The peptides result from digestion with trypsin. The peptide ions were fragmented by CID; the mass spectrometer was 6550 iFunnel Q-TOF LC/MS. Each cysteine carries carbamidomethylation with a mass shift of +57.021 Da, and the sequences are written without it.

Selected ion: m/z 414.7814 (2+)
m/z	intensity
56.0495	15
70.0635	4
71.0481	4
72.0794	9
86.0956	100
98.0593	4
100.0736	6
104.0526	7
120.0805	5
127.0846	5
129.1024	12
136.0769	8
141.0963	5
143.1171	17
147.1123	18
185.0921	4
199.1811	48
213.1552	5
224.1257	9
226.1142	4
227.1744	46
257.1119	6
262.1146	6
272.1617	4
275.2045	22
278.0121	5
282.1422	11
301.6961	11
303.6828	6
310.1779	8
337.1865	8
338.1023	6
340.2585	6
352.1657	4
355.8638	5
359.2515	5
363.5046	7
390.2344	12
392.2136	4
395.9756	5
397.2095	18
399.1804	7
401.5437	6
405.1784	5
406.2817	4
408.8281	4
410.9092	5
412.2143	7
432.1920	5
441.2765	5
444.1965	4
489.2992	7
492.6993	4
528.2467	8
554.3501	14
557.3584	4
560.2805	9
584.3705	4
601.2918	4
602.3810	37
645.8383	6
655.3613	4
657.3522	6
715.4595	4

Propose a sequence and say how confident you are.
LLLVDKK (prob. 99%)

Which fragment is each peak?
147.1123,y1+
275.2045,y2+
390.2344,y3+
489.2992,y4+
602.3810,y5+
301.6961,y5++
715.4595,y6+
227.1744,b2+
340.2585,b3+
554.3501,b5+
129.1024,y1-H2O+
584.3705,y5-H2O+
199.1811,a2+
72.0794,Imm-V
86.0956,Imm-L/I